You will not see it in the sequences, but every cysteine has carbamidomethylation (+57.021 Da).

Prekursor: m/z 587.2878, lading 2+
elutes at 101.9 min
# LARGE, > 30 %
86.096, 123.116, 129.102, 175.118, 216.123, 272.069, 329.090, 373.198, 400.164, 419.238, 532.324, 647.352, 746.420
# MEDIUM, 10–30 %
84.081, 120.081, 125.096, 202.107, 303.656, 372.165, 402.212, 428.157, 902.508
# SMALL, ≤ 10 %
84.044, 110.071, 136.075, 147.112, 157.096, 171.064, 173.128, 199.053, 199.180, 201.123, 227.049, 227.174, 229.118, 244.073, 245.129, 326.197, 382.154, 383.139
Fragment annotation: y1 at 175.118 | y3 at 419.238 | y4 at 532.324 | y5 at 647.352 | y6 at 746.420 | y8 at 902.508 | b2 at 272.069 | b3 at 329.090 | b4 at 428.157 | y3-NH3 at 402.212 | a2 at 244.073 | a4 at 400.164 | int GV-CO at 129.102 | int GV at 157.096 | int DI-CO at 201.123 | int DI at 229.118 | int PF at 245.129 | L/I immonium at 86.096 | F immonium at 120.081
Assignment: CQ[Ammonia-loss]GVVDIPFR
Confidence: 90%
Modified residues: ammonia loss on Q2
Precursor error: -3.2 ppm
Bond coverage: 7 of 9
Protein match: Exonuclease 3'-5' domain-containing protein 2 (EXD2, Q9NVH0)
Species: Homo sapiens
Observed mass: 1172.561 Da
Order taken from the database: C1-Q2, P8-F9

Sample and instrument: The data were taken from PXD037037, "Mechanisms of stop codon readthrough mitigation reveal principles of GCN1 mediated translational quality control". Species in the dataset: Caenorhabditis elegans and Homo sapiens. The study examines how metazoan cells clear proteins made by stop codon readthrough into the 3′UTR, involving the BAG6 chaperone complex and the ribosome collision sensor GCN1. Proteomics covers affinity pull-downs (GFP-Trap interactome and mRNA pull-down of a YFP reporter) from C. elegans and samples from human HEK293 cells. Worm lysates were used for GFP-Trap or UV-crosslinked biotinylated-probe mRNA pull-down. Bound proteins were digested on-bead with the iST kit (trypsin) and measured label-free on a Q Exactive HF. The protein sample was treated with trypsin for digestion. MS/MS on Q Exactive HF, fragmentation by HCD.